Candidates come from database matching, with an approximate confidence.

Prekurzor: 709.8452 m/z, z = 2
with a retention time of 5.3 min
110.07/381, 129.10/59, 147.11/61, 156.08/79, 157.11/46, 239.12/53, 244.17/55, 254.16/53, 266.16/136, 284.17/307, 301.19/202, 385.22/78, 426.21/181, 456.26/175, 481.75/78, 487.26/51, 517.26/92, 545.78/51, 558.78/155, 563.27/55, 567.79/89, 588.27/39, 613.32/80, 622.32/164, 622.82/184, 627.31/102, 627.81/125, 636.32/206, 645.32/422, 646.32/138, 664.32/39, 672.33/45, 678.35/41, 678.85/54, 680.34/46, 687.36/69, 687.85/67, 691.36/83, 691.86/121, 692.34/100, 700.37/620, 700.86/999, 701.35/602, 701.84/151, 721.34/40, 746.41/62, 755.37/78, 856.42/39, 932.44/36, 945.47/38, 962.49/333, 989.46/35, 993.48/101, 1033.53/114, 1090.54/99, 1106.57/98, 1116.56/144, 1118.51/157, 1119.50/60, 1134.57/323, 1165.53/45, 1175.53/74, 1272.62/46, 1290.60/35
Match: PRGDHTGPNGEGPK
Chance of being right: 0.99
Formula: C58H91N21O21
Calculated mass: 1417.6698 Da
Error: +4.2 ppm
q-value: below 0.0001
Observed mass: 1417.676 Da
Stretches of unproven order: P1-R2, G3-D4, P8-N9
Identified fragments: 147.11 = y(1); 244.17 = y(2); 301.19 = y(3); 487.26 = y(5); 755.37 = y(8); 856.42 = y(9); 993.48 = y(10); 1165.53 = y(12); 254.16 = b(2); 426.21 = b(4); 563.27 = b(5); 664.32 = b(6); 721.34 = b(7); 932.44 = b(9); 989.46 = b(10); 1118.51 = b(11); 1175.53 = b(12); 588.27 = b(12)++; 129.10 = y(1)-H2O; 680.34 = y(7)-H2O; 110.07 = Imm-H
Likely co-fragmented peptide: RPNLAGHTDATHK (2+), giving 284.17 = y(2); 385.22 = y(3); 456.26 = y(4); 672.33 = y(6); 746.41 = b(7); 962.49 = b(9); 1033.53 = b(10); 1134.57 = b(11)

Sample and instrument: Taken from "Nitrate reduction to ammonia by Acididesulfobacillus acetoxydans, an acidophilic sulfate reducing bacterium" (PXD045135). The analysed material came from Acididesulfobacillus acetoxydans. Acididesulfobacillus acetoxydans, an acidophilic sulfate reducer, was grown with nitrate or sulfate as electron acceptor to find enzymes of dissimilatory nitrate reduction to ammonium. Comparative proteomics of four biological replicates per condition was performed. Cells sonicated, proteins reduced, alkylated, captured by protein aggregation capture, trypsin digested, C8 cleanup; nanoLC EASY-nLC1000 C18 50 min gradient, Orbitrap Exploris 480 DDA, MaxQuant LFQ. Sample conditions: strain: DSM 29876; material: cells; medium: anoxic basal medium with glycerol and yeast extract; time: mid-exponential phase; treatment: sulfate as electron acceptor (20 mM sulfate). The proteins had been digested by trypsin. MS instrument: Orbitrap Exploris 480 | fragmentation: HCD.